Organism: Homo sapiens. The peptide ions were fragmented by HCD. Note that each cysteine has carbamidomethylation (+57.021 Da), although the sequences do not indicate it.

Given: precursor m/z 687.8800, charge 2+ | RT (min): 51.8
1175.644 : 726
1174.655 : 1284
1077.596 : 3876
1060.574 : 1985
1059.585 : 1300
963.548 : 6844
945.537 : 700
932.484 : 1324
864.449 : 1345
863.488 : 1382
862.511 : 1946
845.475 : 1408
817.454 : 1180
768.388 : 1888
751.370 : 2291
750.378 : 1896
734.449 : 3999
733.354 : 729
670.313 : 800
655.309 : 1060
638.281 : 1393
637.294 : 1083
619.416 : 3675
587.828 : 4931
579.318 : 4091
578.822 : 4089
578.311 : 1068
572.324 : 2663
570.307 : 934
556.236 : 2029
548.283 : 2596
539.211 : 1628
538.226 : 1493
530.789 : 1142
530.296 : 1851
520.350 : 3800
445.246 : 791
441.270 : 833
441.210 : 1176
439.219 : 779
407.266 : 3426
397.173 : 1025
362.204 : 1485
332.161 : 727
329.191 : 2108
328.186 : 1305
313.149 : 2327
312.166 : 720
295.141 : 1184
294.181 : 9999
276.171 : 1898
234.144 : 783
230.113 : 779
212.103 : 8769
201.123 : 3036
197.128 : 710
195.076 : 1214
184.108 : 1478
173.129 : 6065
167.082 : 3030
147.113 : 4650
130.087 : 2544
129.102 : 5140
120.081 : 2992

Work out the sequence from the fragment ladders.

Neutral mass 1373.745 Da (precursor m/z 687.8800, 2+).

The y-ion series, read from the C-terminus, with a start of 19.018 (water plus a proton):
y1 147.113: +128.095 = K
y2 294.181: +147.068 = F
y3 407.266: +113.085 = L/I
y4 520.350: +113.084 = L/I
y5 619.416: +99.066 = V
y6 734.449: +115.033 = D
y7 862.511: +128.062 = Q
y8 963.548: +101.037 = T
y9 1077.596: +114.048 = N
y10 1174.655: +97.059 = P
From the end of the y ladder to the whole peptide (MH+): 200.10 = a mass that would fit A + E, or L/I + S, or T + V

Partial sequence: {200.10}PNTQDVLLFK. Read L as L or I.

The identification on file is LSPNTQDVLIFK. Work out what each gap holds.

200.10 = LS (calculated 200.116)
The peptide's calculated mass is 1373.755 Da.

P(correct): 0.90
Peaks accounted for: 147.11 = y1, 294.18 = y2, 407.27 = y3, 520.35 = y4, 619.42 = y5, 734.45 = y6, 862.51 = y7, 963.55 = y8, 1077.60 = y9, 1174.66 = y10, 587.83 = y10²⁺, 201.12 = b2, 129.10 = y1-H2O, 130.09 = y1-NH3, 276.17 = y2-H2O, 845.48 = y7-NH3, 945.54 = y8-H2O, 1059.59 = y9-H2O, 1060.57 = y9-NH3, 530.30 = y9-H2O²⁺, 530.79 = y9-NH3²⁺, 578.82 = y10-H2O²⁺, 579.32 = y10-NH3²⁺, 173.13 = a2, 184.11 = internal PN-CO, 212.10 = internal PN, 230.11 = internal TQ, 295.14 = internal PNT-H2O, 313.15 = internal PNT, 328.19 = internal DVL, 441.21 = internal PNTQ, 441.27 = internal DVLI, 556.24 = internal PNTQD, 655.31 = internal PNTQDV, 120.08 = imm F